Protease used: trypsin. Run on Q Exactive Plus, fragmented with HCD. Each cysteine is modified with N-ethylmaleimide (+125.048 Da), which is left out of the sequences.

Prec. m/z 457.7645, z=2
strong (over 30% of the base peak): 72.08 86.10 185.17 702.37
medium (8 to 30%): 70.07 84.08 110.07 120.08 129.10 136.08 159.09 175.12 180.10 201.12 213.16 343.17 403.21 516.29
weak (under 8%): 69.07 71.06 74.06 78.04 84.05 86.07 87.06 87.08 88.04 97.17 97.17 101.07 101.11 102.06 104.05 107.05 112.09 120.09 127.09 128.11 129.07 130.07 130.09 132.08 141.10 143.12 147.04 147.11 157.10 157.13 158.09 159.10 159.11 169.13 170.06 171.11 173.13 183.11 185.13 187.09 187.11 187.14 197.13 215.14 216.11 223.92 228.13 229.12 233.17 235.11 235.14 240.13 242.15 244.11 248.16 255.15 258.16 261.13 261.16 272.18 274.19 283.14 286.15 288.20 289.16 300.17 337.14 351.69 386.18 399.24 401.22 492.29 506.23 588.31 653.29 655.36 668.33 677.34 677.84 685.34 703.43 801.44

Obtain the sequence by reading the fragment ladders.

The precursor m/z of 457.7645 at charge 2+ translates to a neutral mass of 913.514 Da.

y series from the C-terminal end, starting value H2O + H+ (19.018):
y1 175.12: +156.10 = R
y2 289.16: +114.04 = N
y3 403.21: +114.05 = N
y4 516.29: +113.08 = L/I
y5 702.37: +186.08 = W
y6 801.44: +99.07 = V
From the last y ion to the whole peptide (MH+): 113.08 = L/I

b series, read from the N-terminus, beginning at a proton (1.007):
b2 213.16: +212.15 = maybe L/I + V; order not shown
b3 399.24: +186.08 = W

The match is the peptide LVWINNR. Its calculated mass is 913.513 Da. The ladders do not distinguish L from I.

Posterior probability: 99%
Fragment annotation: 72.08: imm. V, 86.10: imm. L/I, 87.06: imm. N, 112.09: imm. R-17, 158.09: y1-17, 159.09: imm. W, 175.12: y1, 185.17: a2, 213.16: b2, 228.13: IN internal, 258.16: VW-28 internal, 272.18: WI-28 internal, 286.15: VW internal, 289.16: y2, 300.17: WI internal, 343.17: y5-17(2+), 351.69: y5(2+), 386.18: y3-17, 399.24: b3, 401.22: y6(2+), 403.21: y3, 516.29: y4, 685.34: y5-17, 702.37: y5, 801.44: y6